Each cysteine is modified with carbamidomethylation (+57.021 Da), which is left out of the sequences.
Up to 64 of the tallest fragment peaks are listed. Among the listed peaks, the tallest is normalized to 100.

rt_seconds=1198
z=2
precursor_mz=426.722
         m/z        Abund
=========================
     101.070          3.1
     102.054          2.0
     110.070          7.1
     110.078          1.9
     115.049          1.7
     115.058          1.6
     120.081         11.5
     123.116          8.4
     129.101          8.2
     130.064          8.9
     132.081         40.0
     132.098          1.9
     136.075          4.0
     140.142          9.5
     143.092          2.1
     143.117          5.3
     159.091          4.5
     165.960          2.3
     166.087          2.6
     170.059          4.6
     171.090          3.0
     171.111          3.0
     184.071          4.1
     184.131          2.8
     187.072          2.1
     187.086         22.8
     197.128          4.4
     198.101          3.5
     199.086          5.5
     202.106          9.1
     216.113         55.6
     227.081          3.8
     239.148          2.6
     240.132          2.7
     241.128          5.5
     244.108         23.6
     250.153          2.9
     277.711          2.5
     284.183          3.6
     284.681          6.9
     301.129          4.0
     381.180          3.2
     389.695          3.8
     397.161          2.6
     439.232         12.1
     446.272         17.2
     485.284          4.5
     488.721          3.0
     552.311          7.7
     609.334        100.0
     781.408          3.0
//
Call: GWGLTRY, 90%
Calculated mass: 851.4290 Da
Bonds covered: 3 of 6
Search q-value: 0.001
Protein match: Chymotrypsinogen A (P00766)
Position in protein: 140-146
Species: Bos taurus
Residues whose order the peaks leave open: G1-W2, T5-Y7
Peak annotations: 136.075 [Imm-Y]; 143.117 [int(GL-CO)]; 159.091 [Imm-W]; 171.111 [int(GL)]; 216.113 [a2]; 244.108 [b2]; 301.129 [b3]; 389.695 [y6-NH3^2]; 439.232 [y3]; 552.311 [y4]; 609.334 [y5]

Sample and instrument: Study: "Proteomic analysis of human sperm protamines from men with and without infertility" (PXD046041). The sample originates from Homo sapiens. Protein cleavage by chymotrypsin. Source instrument: Orbitrap Fusion Lumos.